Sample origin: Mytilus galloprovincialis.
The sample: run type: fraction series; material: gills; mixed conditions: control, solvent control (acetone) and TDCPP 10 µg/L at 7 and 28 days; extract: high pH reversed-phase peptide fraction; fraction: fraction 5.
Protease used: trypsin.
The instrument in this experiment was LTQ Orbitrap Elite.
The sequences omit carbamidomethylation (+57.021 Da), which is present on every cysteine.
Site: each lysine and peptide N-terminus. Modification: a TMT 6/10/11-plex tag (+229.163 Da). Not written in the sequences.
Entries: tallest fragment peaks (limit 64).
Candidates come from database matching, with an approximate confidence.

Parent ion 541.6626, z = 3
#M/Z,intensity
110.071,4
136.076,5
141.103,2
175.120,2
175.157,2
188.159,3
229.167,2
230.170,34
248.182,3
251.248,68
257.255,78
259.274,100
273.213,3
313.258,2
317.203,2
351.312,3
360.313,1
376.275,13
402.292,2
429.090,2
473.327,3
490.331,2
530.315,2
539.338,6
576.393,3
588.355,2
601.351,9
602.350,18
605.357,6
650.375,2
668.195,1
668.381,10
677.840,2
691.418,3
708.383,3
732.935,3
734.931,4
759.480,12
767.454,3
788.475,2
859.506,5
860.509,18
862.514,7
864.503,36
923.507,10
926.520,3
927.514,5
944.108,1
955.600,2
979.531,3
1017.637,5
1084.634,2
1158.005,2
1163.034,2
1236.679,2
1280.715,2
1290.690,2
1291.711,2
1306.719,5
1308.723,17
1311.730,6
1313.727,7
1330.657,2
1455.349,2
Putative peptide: GKDPVEYK
Match probability: 0.99
Modifications: only the fixed ones; Explained intensity: 22%; Cleavages seen: 6 of 7; Organism: Mytilus galloprovincialis; Measured neutral mass: 1621.966 Da; Residues the ladder does not order: G1-K2
What each peak is: 136.076 is imm(Y), 230.170 is tag ion, 376.275 is y1, 539.338 is y2, 650.375 is y3-H2O, 668.381 is y3, 759.480 is b3, 767.454 is y4, 864.503 is y5, 955.600 is b5, 979.531 is y6, 1084.634 is b6